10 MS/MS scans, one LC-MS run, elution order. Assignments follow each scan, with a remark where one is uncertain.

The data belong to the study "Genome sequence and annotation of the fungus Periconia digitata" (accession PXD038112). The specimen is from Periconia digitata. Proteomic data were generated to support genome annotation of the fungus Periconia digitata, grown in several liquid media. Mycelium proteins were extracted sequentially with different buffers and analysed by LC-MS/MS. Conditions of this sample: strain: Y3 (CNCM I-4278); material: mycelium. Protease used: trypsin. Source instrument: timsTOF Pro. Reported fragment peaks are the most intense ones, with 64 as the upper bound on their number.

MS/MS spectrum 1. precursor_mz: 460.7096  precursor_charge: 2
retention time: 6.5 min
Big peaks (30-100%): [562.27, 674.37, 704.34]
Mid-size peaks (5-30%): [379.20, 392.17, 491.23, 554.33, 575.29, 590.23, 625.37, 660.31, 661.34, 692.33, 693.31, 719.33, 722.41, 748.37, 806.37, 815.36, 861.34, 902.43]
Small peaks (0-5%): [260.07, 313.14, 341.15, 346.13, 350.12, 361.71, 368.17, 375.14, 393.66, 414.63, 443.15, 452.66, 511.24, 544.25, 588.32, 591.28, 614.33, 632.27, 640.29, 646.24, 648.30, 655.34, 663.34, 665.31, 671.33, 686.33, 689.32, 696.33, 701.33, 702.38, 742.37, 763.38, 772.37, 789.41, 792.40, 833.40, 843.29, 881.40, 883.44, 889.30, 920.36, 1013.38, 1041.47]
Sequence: GDSVAVC[Carbamidomethyl]GR, high, 95%
Mods: carbamidomethylation on C7; Intensity explained: 30%; Order taken from the database: G1-D2, V6-R9
Assigned peaks: 562.27 is y5, 491.23 is y4, 748.37 is y7, 661.34 is y6, 375.14 is y3-NH3, 511.24 is b6-H2O

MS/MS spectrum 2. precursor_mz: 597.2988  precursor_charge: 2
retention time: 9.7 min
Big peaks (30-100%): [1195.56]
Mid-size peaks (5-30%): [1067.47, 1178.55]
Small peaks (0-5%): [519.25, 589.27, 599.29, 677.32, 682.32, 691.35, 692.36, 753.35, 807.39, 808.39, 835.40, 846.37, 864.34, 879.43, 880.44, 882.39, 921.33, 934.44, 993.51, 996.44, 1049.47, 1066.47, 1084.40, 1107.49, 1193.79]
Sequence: NSLSTPGTSTTK, low, 55%
Assigned peaks: 691.35 is y7, 879.43 is y9
Another precursor seems to contribute: KANEAYWADK [z=2] - 682.32 is y5, 753.35 is y6, 934.44 is b8, 996.44 is y8, 1049.47 is b9, 1067.47 is y9

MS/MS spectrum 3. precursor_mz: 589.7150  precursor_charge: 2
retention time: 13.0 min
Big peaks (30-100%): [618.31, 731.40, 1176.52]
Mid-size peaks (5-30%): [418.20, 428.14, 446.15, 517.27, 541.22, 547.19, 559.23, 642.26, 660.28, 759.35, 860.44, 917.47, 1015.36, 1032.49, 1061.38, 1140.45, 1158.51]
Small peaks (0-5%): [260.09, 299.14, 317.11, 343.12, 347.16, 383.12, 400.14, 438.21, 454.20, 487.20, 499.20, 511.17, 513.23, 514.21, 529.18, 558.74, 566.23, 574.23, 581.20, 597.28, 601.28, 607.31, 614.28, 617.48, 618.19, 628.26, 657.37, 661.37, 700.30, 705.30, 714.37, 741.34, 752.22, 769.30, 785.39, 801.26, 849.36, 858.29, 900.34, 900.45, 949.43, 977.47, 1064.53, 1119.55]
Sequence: YDMYDDDNK, low, 60%
Assigned peaks: 1015.36 is y8, 581.20 is parent-NH3++, 769.30 is y6, 900.34 is y7
Another precursor seems to contribute: GSDGEITVADGR [z=2] - 260.09 is b3, 317.11 is b4, 559.23 is b6, 660.28 is b7, 759.35 is b8, 917.47 is y9

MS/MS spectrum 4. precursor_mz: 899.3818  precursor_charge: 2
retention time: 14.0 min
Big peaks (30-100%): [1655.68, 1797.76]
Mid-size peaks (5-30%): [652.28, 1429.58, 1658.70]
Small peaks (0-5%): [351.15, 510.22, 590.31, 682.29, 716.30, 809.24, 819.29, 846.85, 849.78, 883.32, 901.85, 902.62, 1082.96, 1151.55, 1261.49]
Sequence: unidentified

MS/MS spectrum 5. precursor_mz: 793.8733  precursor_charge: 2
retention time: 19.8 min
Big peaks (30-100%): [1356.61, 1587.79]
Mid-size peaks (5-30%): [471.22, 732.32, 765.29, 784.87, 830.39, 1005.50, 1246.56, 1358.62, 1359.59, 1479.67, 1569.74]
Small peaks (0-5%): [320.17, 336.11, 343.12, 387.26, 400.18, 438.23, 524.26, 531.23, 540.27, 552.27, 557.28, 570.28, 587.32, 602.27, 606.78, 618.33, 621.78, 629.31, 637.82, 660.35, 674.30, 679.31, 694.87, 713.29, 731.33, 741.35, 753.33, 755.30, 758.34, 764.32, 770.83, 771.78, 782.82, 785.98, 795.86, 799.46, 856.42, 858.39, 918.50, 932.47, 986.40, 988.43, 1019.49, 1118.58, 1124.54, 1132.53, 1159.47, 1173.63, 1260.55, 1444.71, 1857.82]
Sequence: QVLDTEAVEEDPNK, moderate, 70%
Assigned peaks: 784.87 is parent-H2O++, 1246.56 is y11, 830.39 is y7, 602.27 is y5, 540.27 is b5-NH3, 731.33 is y6, 438.23 is b4-H2O, 557.28 is b5

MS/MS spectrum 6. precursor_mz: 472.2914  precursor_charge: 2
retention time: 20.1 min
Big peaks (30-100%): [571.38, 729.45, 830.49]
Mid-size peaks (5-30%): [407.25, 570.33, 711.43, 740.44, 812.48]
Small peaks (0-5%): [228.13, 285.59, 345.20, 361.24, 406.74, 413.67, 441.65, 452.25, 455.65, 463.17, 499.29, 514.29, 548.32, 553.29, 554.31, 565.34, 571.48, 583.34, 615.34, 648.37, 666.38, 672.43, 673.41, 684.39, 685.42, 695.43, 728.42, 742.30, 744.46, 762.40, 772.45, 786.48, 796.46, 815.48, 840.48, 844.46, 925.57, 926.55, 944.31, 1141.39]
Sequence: ITGTPLTIK, high, 95%
Mods: none; Intensity explained: 79%; Order taken from the database: P5-L6, I8-K9
Assigned peaks: 830.49 is y8, 729.45 is y7, 571.38 is y5, 812.48 is y8-H2O, 711.43 is y7-H2O, 672.43 is y6, 684.39 is b7, 565.34 is b6-H2O, 406.74 is y8-H2O++, 666.38 is b7-H2O, 583.34 is b6, 452.25 is b5-H2O, 361.24 is y3

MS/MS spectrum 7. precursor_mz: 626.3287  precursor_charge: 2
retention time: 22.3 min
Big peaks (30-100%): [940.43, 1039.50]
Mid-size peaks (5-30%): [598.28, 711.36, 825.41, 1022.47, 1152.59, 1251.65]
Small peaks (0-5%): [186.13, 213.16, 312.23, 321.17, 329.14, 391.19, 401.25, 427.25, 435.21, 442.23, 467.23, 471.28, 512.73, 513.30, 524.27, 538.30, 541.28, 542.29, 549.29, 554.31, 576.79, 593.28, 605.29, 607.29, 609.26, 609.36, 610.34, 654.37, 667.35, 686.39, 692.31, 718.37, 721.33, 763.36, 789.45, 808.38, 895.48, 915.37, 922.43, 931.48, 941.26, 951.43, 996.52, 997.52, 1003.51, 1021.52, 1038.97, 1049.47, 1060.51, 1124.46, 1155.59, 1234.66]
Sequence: no peptide assigned

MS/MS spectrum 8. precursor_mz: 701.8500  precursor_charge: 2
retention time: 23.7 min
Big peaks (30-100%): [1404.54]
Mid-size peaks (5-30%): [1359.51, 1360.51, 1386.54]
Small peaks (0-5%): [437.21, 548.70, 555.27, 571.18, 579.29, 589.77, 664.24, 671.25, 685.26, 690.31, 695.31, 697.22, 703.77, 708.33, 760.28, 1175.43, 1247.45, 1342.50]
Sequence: no reliable match

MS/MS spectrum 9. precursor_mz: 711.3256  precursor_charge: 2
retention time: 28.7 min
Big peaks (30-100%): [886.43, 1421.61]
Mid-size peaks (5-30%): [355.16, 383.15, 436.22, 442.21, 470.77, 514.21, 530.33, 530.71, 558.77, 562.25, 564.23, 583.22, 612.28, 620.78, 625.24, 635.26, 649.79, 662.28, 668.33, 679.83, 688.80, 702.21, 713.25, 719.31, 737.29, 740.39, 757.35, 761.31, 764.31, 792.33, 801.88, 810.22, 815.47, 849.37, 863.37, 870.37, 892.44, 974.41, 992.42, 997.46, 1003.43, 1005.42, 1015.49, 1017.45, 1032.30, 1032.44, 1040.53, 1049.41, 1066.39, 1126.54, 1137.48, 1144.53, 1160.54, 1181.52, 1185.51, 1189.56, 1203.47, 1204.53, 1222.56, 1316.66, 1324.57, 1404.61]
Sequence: NYEEFAPGGFYK, moderate, 80%
Assigned peaks: 886.43 is y8, 668.33 is y6, 1144.53 is y10, 1015.49 is y9, 737.29 is b6-NH3, 997.46 is y9-H2O, 1126.54 is y10-H2O

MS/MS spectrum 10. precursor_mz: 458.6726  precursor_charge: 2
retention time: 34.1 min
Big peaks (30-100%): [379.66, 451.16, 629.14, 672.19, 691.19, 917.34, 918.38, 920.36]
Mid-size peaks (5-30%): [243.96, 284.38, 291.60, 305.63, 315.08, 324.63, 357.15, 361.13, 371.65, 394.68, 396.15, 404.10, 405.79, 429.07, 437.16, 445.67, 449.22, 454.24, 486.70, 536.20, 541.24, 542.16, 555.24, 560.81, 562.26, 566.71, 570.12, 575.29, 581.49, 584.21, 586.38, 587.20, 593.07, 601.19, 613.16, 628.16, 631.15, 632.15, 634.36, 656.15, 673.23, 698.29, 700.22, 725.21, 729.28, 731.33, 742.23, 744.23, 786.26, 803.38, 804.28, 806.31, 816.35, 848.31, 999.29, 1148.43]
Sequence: not identified